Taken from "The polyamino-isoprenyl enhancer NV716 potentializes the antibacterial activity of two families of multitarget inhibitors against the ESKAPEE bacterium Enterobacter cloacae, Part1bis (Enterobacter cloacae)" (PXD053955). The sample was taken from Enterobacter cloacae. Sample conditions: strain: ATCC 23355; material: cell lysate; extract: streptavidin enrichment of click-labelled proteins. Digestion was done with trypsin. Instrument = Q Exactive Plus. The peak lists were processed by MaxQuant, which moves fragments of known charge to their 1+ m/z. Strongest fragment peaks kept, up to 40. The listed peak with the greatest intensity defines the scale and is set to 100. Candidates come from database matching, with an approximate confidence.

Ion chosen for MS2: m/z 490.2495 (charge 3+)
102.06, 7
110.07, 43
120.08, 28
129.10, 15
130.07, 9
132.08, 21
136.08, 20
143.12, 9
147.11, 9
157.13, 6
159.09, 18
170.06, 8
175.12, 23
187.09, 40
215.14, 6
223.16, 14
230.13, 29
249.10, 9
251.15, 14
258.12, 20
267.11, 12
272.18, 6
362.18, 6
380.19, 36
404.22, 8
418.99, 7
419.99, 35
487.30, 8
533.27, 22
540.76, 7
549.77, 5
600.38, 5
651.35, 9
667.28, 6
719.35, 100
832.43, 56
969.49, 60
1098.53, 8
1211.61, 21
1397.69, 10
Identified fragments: y1 175.12; y3 404.22; y4 533.27; y5 719.35; y6 832.43; y7 969.49; y8 1098.53; y8++ 549.77; y9 1211.61; y10 1397.69; b2 258.12; y8-H2O++ 540.76; a2 230.13; int(HI-CO) 223.16; int(EH-H2O) 249.10; int(HI) 251.15; int(EH) 267.11; int(IEH-H2O) 362.18; int(IEH) 380.19; imm. E 102.06; imm. H 110.07; imm. W 159.09
Leading candidate: AWIEHIWEQTR (0.99)
Theoretical neutral mass: 1467.7259 Da
Matched intensity: 68%
Cleavages seen: 9 of 10
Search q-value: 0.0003
Neutral mass: 1467.727 Da